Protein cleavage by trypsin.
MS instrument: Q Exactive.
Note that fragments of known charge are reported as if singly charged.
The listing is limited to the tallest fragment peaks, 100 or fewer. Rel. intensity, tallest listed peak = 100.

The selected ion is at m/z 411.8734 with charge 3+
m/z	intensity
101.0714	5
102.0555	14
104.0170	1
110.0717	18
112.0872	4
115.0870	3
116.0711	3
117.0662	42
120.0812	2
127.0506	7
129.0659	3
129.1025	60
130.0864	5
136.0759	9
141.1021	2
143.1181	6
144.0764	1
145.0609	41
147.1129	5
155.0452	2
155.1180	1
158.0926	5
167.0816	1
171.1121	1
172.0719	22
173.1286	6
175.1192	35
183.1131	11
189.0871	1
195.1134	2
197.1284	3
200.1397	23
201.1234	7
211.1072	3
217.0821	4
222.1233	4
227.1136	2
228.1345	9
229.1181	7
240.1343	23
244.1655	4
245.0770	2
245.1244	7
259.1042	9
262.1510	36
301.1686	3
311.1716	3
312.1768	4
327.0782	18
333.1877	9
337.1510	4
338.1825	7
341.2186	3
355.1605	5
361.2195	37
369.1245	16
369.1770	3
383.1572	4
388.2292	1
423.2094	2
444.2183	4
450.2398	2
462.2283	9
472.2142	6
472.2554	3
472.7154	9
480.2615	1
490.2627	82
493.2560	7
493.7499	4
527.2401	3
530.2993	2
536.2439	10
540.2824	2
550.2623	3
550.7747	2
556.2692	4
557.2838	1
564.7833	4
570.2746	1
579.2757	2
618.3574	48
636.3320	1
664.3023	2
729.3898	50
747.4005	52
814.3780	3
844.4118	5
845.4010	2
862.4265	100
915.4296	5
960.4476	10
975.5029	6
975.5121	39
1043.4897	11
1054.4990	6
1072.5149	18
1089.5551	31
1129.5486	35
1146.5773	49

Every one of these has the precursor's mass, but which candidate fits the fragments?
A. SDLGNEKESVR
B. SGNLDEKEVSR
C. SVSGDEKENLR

Result: B, SGNLDEKEVSR. b and y ions with a match: 6 for A, 12 for B and 2 for C.

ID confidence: 99%
Annotated peaks: 862.4265 (y7), 490.2627 (y4), 747.4005 (y6), 729.3898 (y6-18), 1146.5773 (y10), 618.3574 (y5), 117.0662 (a2), 145.0609 (b2), 975.5121 (y8), 361.2195 (y3), 262.1510 (y2), 1129.5486 (y10-17), 175.1192 (y1), 1089.5551 (y9), 200.1397 (int(NL-28)), 172.0719 (int(GN)), 102.0555 (imm. E), 259.1042 (b3), 228.1345 (int(NL)), 127.0506 (b2-18), 201.1234 (int(LD-28)), 245.1244 (y2-17), 229.1181 (int(LD)), 355.1605 (b4-17), 158.0926 (y1-17), 844.4118 (y7-18), 217.0821 (int(DE-28)), 112.0872 (imm. R-17), 564.7833 (y10-18(2+)), 472.2554 (y4-18), 301.1686 (y5-17(2+)), 245.0770 (int(DE)), 845.4010 (y7-17), 144.0764 (int(GN-28))